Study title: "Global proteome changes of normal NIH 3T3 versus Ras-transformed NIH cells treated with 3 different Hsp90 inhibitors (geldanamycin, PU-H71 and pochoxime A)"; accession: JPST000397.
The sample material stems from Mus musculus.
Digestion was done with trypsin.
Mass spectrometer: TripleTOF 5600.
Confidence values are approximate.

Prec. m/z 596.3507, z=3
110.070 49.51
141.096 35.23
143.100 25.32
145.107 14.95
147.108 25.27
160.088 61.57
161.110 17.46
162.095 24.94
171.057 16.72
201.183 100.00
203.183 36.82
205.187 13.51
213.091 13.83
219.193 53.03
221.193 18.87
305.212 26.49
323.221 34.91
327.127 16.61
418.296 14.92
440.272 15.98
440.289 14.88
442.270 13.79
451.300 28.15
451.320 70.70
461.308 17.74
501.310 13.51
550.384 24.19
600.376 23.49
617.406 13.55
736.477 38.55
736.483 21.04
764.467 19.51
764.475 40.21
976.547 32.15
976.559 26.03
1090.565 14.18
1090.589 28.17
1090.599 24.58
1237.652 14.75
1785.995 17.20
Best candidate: (itraq8)-RGVFPDNFVK(itraq8), 0.99
Modified residues: an iTRAQ 8-plex tag on the N-terminus and an iTRAQ 8-plex tag on K10
Chemical formula: C69[13C]14H131N21[15N]2O20
Calculated mass: 1786.0351 Da
Mass error: -2.7 ppm
Protein: SH3 domain-containing kinase-binding protein 1 (Sh3kbp1, Q8R550)
Residues: 359-368
Observed mass: 1786.030 Da
Order not shown by the fragments: G2-V3, P5-D6
Explained peaks:
451.320 y1
550.384 y2
461.308 b1
617.406 b3
764.475 b4
976.547 b6
1090.599 b7
1237.652 b8
501.310 b2-17
600.376 b3-17
736.477 a4
327.127 int(PDN)
305.212 intact tag